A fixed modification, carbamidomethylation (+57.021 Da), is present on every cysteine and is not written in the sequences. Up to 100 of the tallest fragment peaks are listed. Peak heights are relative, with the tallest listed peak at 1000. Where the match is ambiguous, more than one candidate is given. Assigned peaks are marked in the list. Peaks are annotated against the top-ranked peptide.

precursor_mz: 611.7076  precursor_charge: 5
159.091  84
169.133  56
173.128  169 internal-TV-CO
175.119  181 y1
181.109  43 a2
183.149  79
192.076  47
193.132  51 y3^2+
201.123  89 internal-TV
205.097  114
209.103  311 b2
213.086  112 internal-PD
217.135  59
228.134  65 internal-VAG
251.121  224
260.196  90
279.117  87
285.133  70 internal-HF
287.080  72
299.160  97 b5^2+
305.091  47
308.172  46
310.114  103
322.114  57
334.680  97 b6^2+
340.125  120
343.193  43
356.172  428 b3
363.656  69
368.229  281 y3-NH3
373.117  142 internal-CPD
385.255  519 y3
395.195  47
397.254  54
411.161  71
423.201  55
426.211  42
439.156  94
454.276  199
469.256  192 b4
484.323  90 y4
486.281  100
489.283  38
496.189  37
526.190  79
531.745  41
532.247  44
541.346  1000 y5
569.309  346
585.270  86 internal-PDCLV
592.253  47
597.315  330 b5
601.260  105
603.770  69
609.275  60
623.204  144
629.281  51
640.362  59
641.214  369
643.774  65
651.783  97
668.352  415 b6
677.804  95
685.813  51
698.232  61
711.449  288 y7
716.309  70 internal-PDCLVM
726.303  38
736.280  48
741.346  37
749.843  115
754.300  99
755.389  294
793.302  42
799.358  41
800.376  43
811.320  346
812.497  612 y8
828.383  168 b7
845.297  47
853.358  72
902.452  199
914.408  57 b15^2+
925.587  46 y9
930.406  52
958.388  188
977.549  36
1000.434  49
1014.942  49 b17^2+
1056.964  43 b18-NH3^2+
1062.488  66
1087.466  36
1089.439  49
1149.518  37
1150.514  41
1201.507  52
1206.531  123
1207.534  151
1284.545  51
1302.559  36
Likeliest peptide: AHFLQACPDCLVMHFSNTITVAGVPIR [99%]
Mods: only the fixed ones; Molecular formula: C135H212N38O37S3; Explained intensity: 49%; Cleavages seen: 15 of 26; Source protein: Saxitoxin and tetrodotoxin-binding protein 1 (LOC106611802, A0A1S3SU51); Protein positions: 126-152; Species: Salmo salar; Neutral mass: 3053.502 Da

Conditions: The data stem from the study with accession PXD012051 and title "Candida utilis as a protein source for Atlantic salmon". Source organism: Salmo salar. Sample details: material: blood plasma. The digestion used trypsin. The mass spectrometer was Q Exactive.